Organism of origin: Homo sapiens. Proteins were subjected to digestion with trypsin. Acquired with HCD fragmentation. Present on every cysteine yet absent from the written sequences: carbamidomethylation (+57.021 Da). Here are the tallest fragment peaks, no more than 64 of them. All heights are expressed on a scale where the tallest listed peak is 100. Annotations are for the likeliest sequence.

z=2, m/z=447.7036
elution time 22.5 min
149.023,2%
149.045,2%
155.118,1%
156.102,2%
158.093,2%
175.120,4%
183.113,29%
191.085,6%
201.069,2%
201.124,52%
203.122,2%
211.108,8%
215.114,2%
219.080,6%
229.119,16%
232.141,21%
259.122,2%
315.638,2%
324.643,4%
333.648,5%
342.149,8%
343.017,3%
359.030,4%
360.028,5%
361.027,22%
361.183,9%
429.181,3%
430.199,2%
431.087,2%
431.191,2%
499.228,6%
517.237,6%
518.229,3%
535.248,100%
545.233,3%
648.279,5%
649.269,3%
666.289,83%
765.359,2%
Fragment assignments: 175.12 (y1 +R) | 232.14 (y2 +G) | 361.18 (y3 +E) | 535.25 (y5 +SS) | 666.29 (y6 +M) | 333.65 (y6²⁺) | 765.36 (y7 +V) | 229.12 (b2 +EV) | 158.09 (y1-NH3) | 215.11 (y2-NH3) | 431.19 (y4-NH3) | 517.24 (y5-H2O) | 259.12 (y5-H2O²⁺) | 648.28 (y6-H2O) | 649.27 (y6-NH3) | 324.64 (y6-H2O²⁺) | 211.11 (b2-H2O) | 342.15 (b3-H2O) | 429.18 (b4-H2O) | 201.12 (a2) | 191.09 (internal MS-CO) | 201.07 (internal MS-H2O) | 219.08 (internal MS)
Proposed sequence: EVMSSEGR 0.99
Error: +1.5 ppm
Explained intensity: 80%
Taxon: Homo sapiens
Neutral mass: 893.393 Da